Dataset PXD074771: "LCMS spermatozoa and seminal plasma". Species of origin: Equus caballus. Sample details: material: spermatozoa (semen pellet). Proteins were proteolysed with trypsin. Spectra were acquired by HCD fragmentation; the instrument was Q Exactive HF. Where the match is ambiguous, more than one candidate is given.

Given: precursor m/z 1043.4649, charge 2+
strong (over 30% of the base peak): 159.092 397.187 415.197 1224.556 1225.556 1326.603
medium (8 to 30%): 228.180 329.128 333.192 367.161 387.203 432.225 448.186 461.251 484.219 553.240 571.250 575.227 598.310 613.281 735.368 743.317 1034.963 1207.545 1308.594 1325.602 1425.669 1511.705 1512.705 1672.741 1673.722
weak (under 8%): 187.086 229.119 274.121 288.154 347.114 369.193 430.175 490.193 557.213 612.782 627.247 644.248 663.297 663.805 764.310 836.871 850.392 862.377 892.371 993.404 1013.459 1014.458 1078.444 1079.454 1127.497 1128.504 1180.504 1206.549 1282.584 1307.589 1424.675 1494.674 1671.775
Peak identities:
m/z 333.192: y2 +WK
m/z 461.251: y4 +GA
m/z 598.310: y5 +H
m/z 735.368: y6 +H
m/z 850.392: y7 +D
m/z 1013.459: y8 +Y
m/z 1127.497: y9 +N
m/z 1224.556: y10 +P
m/z 612.782: y10^2+
m/z 1325.602: y11 +T
m/z 1424.675: y12 +V
m/z 1511.705: y13 +S
m/z 229.119: b2 +[+27.9949]-IS
m/z 415.197: b3 +W
m/z 575.227: b4 +C[+57.0215]
m/z 862.377: b7 +SVT
m/z 1206.549: y10-18
m/z 1307.589: y11-18
m/z 1494.674: y13-17
m/z 397.187: b3-18
m/z 557.213: b4-18
m/z 644.248: b5-18
m/z 743.317: b6-18
m/z 387.203: a3
m/z 274.121: int. SW
m/z 288.154: int. SVT
m/z 347.114: int. WC[+57.0215]
m/z 448.186: int. C[+57.0215]SVT
m/z 490.193: int. PNYD
m/z 627.247: int. PNYDH
m/z 764.310: int. PNYDHH
m/z 159.092: Imm-W
m/z 1014.458: y8 isotope
m/z 1128.504: y9 isotope
Top hit: [+27.9949]-ISWC[+57.0215]SVTPNYDHHGAWK
P(correct): 0.85
Competing matches: none in contention
Modifications: formylation on the N-terminus and carbamidomethylation on C4 | Elemental formula: C94H128N26O27S | Calculated monoisotopic mass: 2084.9163 Da | Backbone bonds with an ion: 13 of 16 | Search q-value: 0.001 | Residues whose order the peaks leave open: I1-S2, G14-A15, W16-K17